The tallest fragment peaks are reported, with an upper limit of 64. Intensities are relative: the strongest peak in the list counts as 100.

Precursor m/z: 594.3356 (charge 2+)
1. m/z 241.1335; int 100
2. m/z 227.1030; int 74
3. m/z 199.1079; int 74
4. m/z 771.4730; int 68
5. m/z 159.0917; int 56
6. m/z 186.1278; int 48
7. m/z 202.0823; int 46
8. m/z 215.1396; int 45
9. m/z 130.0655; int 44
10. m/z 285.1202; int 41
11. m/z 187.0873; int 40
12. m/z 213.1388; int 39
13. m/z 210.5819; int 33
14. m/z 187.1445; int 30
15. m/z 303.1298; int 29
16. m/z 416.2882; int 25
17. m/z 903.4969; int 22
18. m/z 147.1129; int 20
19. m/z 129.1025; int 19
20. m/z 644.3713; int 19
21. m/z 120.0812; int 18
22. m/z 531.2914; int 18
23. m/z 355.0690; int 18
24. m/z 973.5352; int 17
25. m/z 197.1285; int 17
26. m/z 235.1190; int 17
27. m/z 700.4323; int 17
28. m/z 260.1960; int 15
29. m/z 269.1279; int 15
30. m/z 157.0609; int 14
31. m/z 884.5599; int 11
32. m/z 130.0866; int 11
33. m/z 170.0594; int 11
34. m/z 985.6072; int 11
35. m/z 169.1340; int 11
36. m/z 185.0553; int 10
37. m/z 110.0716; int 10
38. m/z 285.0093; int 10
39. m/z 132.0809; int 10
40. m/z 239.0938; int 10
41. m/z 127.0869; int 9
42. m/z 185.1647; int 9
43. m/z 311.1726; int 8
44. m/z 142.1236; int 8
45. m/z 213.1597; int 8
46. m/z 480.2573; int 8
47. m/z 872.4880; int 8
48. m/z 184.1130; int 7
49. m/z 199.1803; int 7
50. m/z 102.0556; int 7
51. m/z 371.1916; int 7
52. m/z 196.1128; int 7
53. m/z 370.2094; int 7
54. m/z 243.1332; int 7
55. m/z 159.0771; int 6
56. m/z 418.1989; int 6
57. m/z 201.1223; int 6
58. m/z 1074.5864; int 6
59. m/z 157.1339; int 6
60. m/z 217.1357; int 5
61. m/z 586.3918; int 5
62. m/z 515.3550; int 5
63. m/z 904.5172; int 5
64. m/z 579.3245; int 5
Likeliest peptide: LTTDLIINER - 0.90
Mods: none
Matched intensity: 13%
Cleavages seen: 5 of 9
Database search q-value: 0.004
Organism: Bacillus subtilis
Precursor neutral mass: 1186.657 Da
Termini: one end was not made by the enzyme
Stretches of unproven order: D4-L5, I7-R10
Marked peaks: 215.1396 b2, 187.1445 a2, 644.3713 y5, 531.2914 y4, 973.5352 y8, 197.1285 b2-H2O, 872.4880 y7, 102.0556 E immonium, 1074.5864 y9

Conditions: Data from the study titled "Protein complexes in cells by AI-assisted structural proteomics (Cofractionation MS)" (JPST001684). The sample comes from Bacillus subtilis subsp. subtilis str. 168. Sample conditions: strain: 168. The proteins were cleaved with trypsin. Run on Q Exactive.